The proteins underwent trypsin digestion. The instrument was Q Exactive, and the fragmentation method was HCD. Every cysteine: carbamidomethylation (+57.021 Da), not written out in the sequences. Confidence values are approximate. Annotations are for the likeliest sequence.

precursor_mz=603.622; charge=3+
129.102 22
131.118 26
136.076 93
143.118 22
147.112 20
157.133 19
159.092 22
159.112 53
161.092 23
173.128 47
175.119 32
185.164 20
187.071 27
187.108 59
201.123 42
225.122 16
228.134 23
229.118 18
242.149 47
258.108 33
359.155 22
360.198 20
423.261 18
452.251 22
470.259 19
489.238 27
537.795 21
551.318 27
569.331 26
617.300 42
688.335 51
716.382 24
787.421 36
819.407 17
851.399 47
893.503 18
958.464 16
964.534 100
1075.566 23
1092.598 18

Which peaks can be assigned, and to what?
mz,ion
175.119,y1
360.198,y3
489.238,y4
617.300,y5
688.335,y6
851.399,y7
201.123,b2
958.464,b8
173.128,a2
136.076,imm Y
159.092,imm W

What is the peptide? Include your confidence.
- SLEQWSQVYAQEANR 99%

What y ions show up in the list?
y1, y3, y4, y5, y6 and y7.

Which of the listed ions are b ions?
b2 and b8.